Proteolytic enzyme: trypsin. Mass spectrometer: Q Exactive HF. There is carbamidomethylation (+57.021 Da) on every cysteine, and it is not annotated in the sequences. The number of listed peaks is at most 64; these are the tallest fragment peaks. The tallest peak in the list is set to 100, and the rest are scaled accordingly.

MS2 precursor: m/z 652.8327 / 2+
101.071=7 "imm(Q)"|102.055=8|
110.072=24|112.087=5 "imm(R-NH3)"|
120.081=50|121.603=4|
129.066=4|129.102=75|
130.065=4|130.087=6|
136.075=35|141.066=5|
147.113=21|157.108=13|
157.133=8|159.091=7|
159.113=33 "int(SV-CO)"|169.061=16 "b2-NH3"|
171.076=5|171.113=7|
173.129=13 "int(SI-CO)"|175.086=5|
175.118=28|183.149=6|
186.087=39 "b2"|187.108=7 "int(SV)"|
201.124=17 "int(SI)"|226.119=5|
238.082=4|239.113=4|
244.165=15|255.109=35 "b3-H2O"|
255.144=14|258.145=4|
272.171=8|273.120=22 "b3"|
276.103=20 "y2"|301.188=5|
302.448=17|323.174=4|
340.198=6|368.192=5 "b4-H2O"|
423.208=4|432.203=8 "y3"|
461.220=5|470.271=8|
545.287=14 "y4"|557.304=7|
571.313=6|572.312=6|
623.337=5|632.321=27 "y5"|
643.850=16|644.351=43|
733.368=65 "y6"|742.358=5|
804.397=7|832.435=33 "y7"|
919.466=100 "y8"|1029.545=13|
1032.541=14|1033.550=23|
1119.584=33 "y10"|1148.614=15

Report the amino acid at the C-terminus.
Cysteine [C].

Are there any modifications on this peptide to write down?
No, none.

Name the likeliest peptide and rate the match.
GQSISVTSIRPC (prob. 99%)